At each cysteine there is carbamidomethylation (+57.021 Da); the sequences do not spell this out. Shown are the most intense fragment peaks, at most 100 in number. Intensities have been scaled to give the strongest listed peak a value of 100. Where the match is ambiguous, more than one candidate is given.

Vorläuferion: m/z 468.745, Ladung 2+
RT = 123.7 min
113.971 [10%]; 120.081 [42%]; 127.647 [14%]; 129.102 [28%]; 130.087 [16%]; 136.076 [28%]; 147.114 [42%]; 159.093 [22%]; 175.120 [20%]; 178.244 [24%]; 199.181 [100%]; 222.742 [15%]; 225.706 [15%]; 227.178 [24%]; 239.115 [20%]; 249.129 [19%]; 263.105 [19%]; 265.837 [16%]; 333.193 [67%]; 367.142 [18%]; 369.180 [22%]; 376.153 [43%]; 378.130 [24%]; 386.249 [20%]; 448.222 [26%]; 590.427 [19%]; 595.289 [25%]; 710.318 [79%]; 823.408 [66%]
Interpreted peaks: 147.114 y1 +K; 333.193 y2 +W; 448.222 y3 +D; 595.289 y4 +F; 710.318 y5 +D; 823.408 y6 +L; 227.178 b2 +IL; 129.102 y1-H2O; 130.087 y1-NH3; 199.181 a2; 263.105 int DF; 378.130 int DFD; 120.081 imm F; 159.093 imm W
Peptide matches:
* ILDFDWK	99%
PTMs: none
Chemical formula: C46H65N9O12
Theoretical neutral mass: 935.4753 Da
Share of listed intensity explained: 66%
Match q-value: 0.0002
Protein match: HEAT repeat-containing protein 1 homolog (toe-1, Q23495)
Position in protein: 151-157
Species: Caenorhabditis elegans
Order taken from the database: none

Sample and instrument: The sample analysed here came from Caenorhabditis elegans. Sample conditions: material: whole body; genotype: wild type; treatment: Pseudomonas lurida MYb11; time: 12 h post L4 (young adult); medium: peptone-free medium plates. Protein digestion was performed with trypsin. Fragmentation: HCD; instrument: Orbitrap Fusion Lumos.